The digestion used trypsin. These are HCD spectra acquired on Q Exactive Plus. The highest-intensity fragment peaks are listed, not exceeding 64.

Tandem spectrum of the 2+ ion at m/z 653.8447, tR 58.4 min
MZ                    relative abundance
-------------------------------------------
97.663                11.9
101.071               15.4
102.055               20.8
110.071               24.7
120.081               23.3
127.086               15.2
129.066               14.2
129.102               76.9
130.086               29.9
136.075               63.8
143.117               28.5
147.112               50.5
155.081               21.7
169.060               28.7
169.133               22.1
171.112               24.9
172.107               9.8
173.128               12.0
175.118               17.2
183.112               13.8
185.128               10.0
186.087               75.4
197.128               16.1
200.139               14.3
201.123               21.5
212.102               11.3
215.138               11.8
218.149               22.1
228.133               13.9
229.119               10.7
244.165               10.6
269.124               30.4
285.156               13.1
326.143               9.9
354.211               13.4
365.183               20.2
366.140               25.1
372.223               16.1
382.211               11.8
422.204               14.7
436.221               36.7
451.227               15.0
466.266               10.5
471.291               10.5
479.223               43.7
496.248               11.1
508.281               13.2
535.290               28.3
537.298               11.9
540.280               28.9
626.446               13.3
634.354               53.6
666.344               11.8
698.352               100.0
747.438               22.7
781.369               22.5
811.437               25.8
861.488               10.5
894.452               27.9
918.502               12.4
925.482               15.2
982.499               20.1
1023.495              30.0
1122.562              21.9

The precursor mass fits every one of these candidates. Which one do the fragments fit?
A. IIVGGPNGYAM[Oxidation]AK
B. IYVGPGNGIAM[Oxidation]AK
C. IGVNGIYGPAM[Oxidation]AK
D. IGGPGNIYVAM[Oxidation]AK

D - IGGPGNIYVAM[Oxidation]AK.

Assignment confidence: secure, 99%
Ions assigned: 147.112 (y1), 218.149 (y2), 365.183 (y3), 436.221 (y4), 535.290 (y5), 698.352 (y6), 811.437 (y7), 925.482 (y8), 982.499 (y9), 540.280 (y10^2+), 171.112 (b2), 228.133 (b3), 382.211 (b5), 496.248 (b6), 129.102 (y1-H2O), 130.086 (y1-NH3), 201.123 (y2-NH3), 372.223 (y4-CH4SO), 471.291 (y5-CH4SO), 634.354 (y6-CH4SO), 747.438 (y7-CH4SO), 918.502 (y9-CH4SO), 508.281 (y10-CH4SO^2+), 479.223 (b6-NH3), 143.117 (a2), 200.139 (a3), 354.211 (a5), 127.086 (internal GP-CO), 155.081 (internal GP), 212.102 (internal GGP), 269.124 (internal PGN), 326.143 (internal GPGN), 136.075 (immonium Y)
Probably mixed in: GQVELDEAGYVK [z=2] - 186.087 (b2), 285.156 (b3), 466.266 (y4), 537.298 (y5), 666.344 (y6), 781.369 (y7), 894.452 (y8), 1023.495 (y9), 1122.562 (y10)